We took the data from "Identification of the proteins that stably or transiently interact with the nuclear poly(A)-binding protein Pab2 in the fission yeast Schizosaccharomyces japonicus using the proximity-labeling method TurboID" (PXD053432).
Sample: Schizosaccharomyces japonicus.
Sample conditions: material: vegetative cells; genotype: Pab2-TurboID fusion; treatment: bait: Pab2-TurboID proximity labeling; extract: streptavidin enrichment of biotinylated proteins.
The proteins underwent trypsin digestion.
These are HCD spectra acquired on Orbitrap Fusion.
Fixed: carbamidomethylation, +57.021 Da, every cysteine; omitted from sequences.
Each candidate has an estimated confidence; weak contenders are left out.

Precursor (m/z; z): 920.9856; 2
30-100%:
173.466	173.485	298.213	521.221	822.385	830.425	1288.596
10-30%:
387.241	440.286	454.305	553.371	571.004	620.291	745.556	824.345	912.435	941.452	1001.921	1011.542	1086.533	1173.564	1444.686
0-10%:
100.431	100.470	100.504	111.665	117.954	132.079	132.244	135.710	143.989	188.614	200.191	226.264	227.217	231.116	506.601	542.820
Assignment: LAIVGVDSGAQPLVSDDGK (near certain)
Modifications: none
Molecular formula: C79H133N21O29
Explained intensity: 50%
Neutral mass: 1839.957 Da
Interpreted peaks:
  298.21 b3+
  454.31 b5+
  521.22 y5+
  553.37 b6+
  620.29 y6+
  830.43 y8+
  941.45 y9-NH3+
  1011.54 b11+
  1086.53 y11+
  1173.56 y12+
  1288.60 y13+
  1444.69 y15+